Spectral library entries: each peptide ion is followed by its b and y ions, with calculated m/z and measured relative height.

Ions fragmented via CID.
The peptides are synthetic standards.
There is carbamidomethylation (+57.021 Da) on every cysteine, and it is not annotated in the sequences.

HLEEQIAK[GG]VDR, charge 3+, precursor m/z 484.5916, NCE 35
BEGIN PEAKS
175.119 ... 18% [y1]
251.150 ... 14% [b2]
290.146 ... 21% [y2]
316.180 ... 22% [y4^2]
319.151 ... 22% [b5^2]
351.698 ... 73% [y5^2]
375.693 ... 22% [b6^2]
380.193 ... 5% [b3]
389.214 ... 62% [y3]
408.240 ... 22% [y6^2]
411.211 ... 17% [b7^2]
472.270 ... 18% [y7^2]
509.235 ... 12% [b4]
532.280 ... 17% [b8^2]
536.791 ... 1% [y8^2]
581.814 ... 4% [b9^2]
601.312 ... 5% [y9^2]
631.352 ... 75% [y4]
637.294 ... 100% [b5]
639.328 ... 24% [b10^2]
657.854 ... 11% [y10^2]
702.389 ... 81% [y5]
750.378 ... 50% [b6]
815.473 ... 10% [y6]
821.415 ... 25% [b7]
END PEAKS

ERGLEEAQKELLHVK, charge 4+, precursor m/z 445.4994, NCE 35
BEGIN PEAKS
147.113 ... 4% [y1]
192.124 ... 9% [y3^2]
228.632 ... 3% [b4^2]
246.181 ... 12% [y2]
246.822 ... 3% [y6^3]
248.666 ... 7% [y4^2]
286.151 ... 4% [b2]
293.153 ... 4% [b5^2]
305.208 ... 17% [y5^2]
332.206 ... 2% [y8^3]
343.172 ... 8% [b3]
355.885 ... 65% [y9^3]
357.674 ... 7% [b6^2]
369.729 ... 5% [y6^2]
383.240 ... 37% [y3]
390.863 ... 2% [b10^3]
393.193 ... 87% [b7^2]
398.900 ... 23% [y10^3]
428.558 ... 30% [b11^3]
433.777 ... 35% [y7^2]
456.257 ... 31% [b4]
457.222 ... 11% [b8^2]
466.253 ... 5% [b12^3]
479.608 ... 3% [y12^3]
496.324 ... 24% [y4]
497.806 ... 18% [y8^2]
498.616 ... 8% [y13^3]
511.939 ... 16% [b13^3]
521.270 ... 6% [b9^2]
533.324 ... 100% [y9^2]
544.962 ... 11% [b14^3]
550.649 ... 27% [y14^3]
585.299 ... 64% [b5]
597.846 ... 68% [y10^2]
609.408 ... 9% [y5]
642.333 ... 33% [b11^2]
662.367 ... 23% [y11^2]
698.875 ... 9% [b12^2]
714.342 ... 17% [b6]
738.451 ... 8% [y6]
767.405 ... 5% [b13^2]
785.379 ... 3% [b7]
866.546 ... 4% [y7]
913.437 ... 5% [b8]
END PEAKS

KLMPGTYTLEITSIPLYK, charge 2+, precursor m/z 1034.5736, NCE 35
BEGIN PEAKS
310.176 ... 5% [y2]
373.227 ... 13% [b3]
423.260 ... 3% [y3]
470.280 ... 2% [b4]
503.276 ... 4% [b9^2]
520.313 ... 100% [y4]
527.301 ... 3% [b5]
532.305 ... 2% [y9^2]
567.797 ... 2% [b10^2]
624.339 ... 3% [b11^2]
628.349 ... 4% [b6]
633.397 ... 8% [y5]
639.371 ... 3% [y11^2]
674.863 ... 2% [b12^2]
718.379 ... 3% [b13^2]
720.429 ... 14% [y6]
720.903 ... 6% [y12^2]
771.427 ... 3% [y13^2]
774.921 ... 11% [b14^2]
791.412 ... 11% [b7]
799.937 ... 2% [y14^2]
821.477 ... 22% [y7]
823.447 ... 7% [b15^2]
848.464 ... 38% [y15^2]
879.989 ... 3% [b16^2]
892.460 ... 4% [b8]
913.984 ... 15% [y16^2]
934.561 ... 18% [y8]
961.521 ... 4% [b17^2]
970.526 ... 14% [y17^2]
1005.544 ... 12% [b9]
1063.603 ... 14% [y9]
1134.586 ... 10% [b10]
1176.688 ... 13% [y10]
1247.670 ... 11% [b11]
1277.735 ... 14% [y11]
1348.718 ... 7% [b12]
1435.750 ... 5% [b13]
1440.798 ... 8% [y12]
1541.846 ... 3% [y13]
1548.834 ... 56% [b14]
1598.868 ... 3% [y14]
1695.920 ... 50% [y15]
1758.971 ... 4% [b16]
1826.961 ... 3% [y16]
END PEAKS

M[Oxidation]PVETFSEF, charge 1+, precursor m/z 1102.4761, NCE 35
BEGIN PEAKS
344.164 ... 9% [b3]
382.161 ... 3% [y3]
473.206 ... 33% [b4]
529.229 ... 4% [y4]
574.254 ... 36% [b5]
630.277 ... 13% [y5]
721.323 ... 57% [b6]
759.320 ... 30% [y6]
808.355 ... 32% [b7]
858.388 ... 9% [y7]
937.397 ... 100% [b8]
955.441 ... 12% [y8]
END PEAKS

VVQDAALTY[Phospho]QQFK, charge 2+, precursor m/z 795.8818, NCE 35
BEGIN PEAKS
294.181 ... 5% [y2]
327.203 ... 4% [b3]
422.240 ... 6% [y3]
442.230 ... 6% [b4]
504.234 ... 1% [y7^2]
513.267 ... 10% [b5]
539.752 ... 2% [y8^2]
550.298 ... 17% [y4]
584.304 ... 26% [b6]
697.388 ... 67% [b7]
746.348 ... 3% [y12^2]
894.376 ... 100% [y6]
1007.460 ... 76% [y7]
1041.465 ... 12% [b9]
1078.497 ... 49% [y8]
1149.534 ... 11% [y9]
1169.524 ... 5% [b10]
1264.561 ... 14% [y10]
1297.582 ... 7% [b11]
1444.651 ... 12% [b12]
END PEAKS

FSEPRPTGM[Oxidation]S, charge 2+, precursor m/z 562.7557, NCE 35
BEGIN PEAKS
235.108 ... 10% [b2]
253.085 ... 2% [y2]
310.107 ... 2% [y3]
364.150 ... 11% [b3]
381.184 ... 7% [y7^2]
436.717 ... 8% [b8^2]
445.705 ... 10% [y8^2]
461.203 ... 2% [b4]
489.221 ... 3% [y9^2]
508.207 ... 15% [y5]
510.234 ... 76% [b9^2]
617.304 ... 15% [b5]
664.308 ... 2% [y6]
761.361 ... 100% [y7]
815.405 ... 6% [b7]
872.426 ... 6% [b8]
890.404 ... 23% [y8]
977.436 ... 5% [y9]
END PEAKS

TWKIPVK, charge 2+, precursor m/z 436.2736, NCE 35
BEGIN PEAKS
147.113 ... 6% [y1]
288.134 ... 44% [b2]
292.710 ... 1% [y5^2]
343.234 ... 20% [y3]
385.750 ... 14% [y6^2]
416.229 ... 5% [b3]
456.318 ... 21% [y4]
529.313 ... 15% [b4]
584.413 ... 100% [y5]
725.434 ... 21% [b6]
770.492 ... 3% [y6]
END PEAKS

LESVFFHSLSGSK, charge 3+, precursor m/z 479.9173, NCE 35
BEGIN PEAKS
243.134 ... 12% [b2]
431.725 ... 2% [y8^2]
505.259 ... 8% [y9^2]
554.793 ... 4% [y10^2]
578.314 ... 2% [y6]
598.309 ... 100% [y11^2]
662.830 ... 13% [y12^2]
END PEAKS

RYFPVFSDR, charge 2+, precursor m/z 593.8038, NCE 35
BEGIN PEAKS
175.119 ... 15% [y1]
290.146 ... 2% [y2]
320.172 ... 2% [b2]
377.178 ... 2% [y3]
467.240 ... 12% [b3]
506.748 ... 4% [b8^2]
524.246 ... 3% [y4]
564.293 ... 5% [b4]
663.361 ... 16% [b5]
720.367 ... 19% [y6]
810.430 ... 16% [b6]
867.436 ... 13% [y7]
897.462 ... 5% [b7]
1012.489 ... 100% [b8]
1030.499 ... 29% [y8]
END PEAKS

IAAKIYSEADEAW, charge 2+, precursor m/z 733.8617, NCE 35
BEGIN PEAKS
256.166 ... 3% [b3]
276.134 ... 15% [y2]
374.224 ... 1% [b7^2]
384.261 ... 11% [b4]
405.177 ... 3% [y3]
474.263 ... 2% [b9^2]
497.345 ... 18% [b5]
520.204 ... 9% [y4]
531.777 ... 21% [b10^2]
591.241 ... 17% [y5]
596.298 ... 36% [b11^2]
606.283 ... 4% [y10^2]
631.817 ... 55% [b12^2]
641.801 ... 15% [y11^2]
660.408 ... 68% [b6]
677.320 ... 14% [y12^2]
720.284 ... 15% [y6]
747.440 ... 14% [b7]
807.316 ... 42% [y7]
876.483 ... 35% [b8]
947.520 ... 37% [b9]
970.379 ... 14% [y8]
1062.547 ... 19% [b10]
1083.463 ... 8% [y9]
1191.589 ... 48% [b11]
1211.558 ... 5% [y10]
1262.626 ... 100% [b12]
1282.595 ... 6% [y11]
END PEAKS

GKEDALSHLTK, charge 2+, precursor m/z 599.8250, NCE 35
BEGIN PEAKS
186.124 ... 16% [b2]
248.160 ... 16% [y2]
251.119 ... 2% [b5^2]
307.661 ... 3% [b6^2]
315.166 ... 14% [b3]
361.245 ... 14% [y3]
385.232 ... 2% [y7^2]
419.706 ... 4% [b8^2]
430.193 ... 30% [b4]
476.248 ... 7% [b9^2]
498.303 ... 37% [y4]
501.230 ... 14% [b5]
507.267 ... 12% [y9^2]
526.772 ... 19% [b10^2]
571.314 ... 15% [y10^2]
585.336 ... 69% [y5]
614.314 ... 24% [b6]
698.420 ... 45% [y6]
701.346 ... 14% [b7]
769.457 ... 53% [y7]
838.405 ... 21% [b8]
884.484 ... 62% [y8]
951.489 ... 44% [b9]
1013.526 ... 100% [y9]
1052.537 ... 37% [b10]
END PEAKS

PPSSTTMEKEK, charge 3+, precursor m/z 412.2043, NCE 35
BEGIN PEAKS
147.113 ... 4% [y1]
195.113 ... 2% [b2]
202.629 ... 2% [y3^2]
267.150 ... 2% [y4^2]
276.155 ... 3% [y2]
282.145 ... 1% [b3]
332.670 ... 12% [y5^2]
369.177 ... 11% [b4]
383.194 ... 11% [y6^2]
404.250 ... 16% [y3]
433.718 ... 4% [y7^2]
470.225 ... 7% [b5]
477.234 ... 4% [y8^2]
520.750 ... 14% [y9^2]
533.293 ... 37% [y4]
544.750 ... 22% [b10^2]
569.276 ... 100% [y10^2]
571.272 ... 17% [b6]
664.333 ... 15% [y5]
702.313 ... 2% [b7]
765.381 ... 2% [y6]
831.355 ... 3% [b8]
END PEAKS

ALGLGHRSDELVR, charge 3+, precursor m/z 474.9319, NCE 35
BEGIN PEAKS
185.128 ... 4% [b2]
242.150 ... 4% [b3]
437.741 ... 2% [y7^2]
454.241 ... 4% [b9^2]
506.270 ... 4% [y8^2]
516.314 ... 3% [y4]
534.781 ... 19% [y9^2]
591.323 ... 6% [y10^2]
619.834 ... 100% [y11^2]
676.376 ... 2% [y12^2]
END PEAKS

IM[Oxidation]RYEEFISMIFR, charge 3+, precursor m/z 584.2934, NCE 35
BEGIN PEAKS
175.119 ... 3% [y1]
261.127 ... 5% [b2]
283.660 ... 2% [y4^2]
322.187 ... 14% [y2]
327.176 ... 5% [y5^2]
355.171 ... 3% [b5^2]
383.718 ... 7% [y6^2]
417.228 ... 2% [b3]
419.692 ... 18% [b6^2]
435.271 ... 32% [y3]
457.252 ... 7% [y7^2]
493.226 ... 43% [b7^2]
521.773 ... 4% [y8^2]
549.768 ... 42% [b8^2]
566.312 ... 67% [y4]
593.284 ... 7% [b9^2]
653.344 ... 100% [y5]
658.804 ... 10% [b10^2]
667.826 ... 2% [y10^2]
709.334 ... 5% [b5]
715.346 ... 12% [b11^2]
745.877 ... 4% [y11^2]
766.428 ... 18% [y6]
788.881 ... 3% [b12^2]
819.394 ... 3% [y12^2]
838.376 ... 9% [b6]
913.496 ... 5% [y7]
985.445 ... 21% [b7]
1098.529 ... 4% [b8]
1185.561 ... 2% [b9]
END PEAKS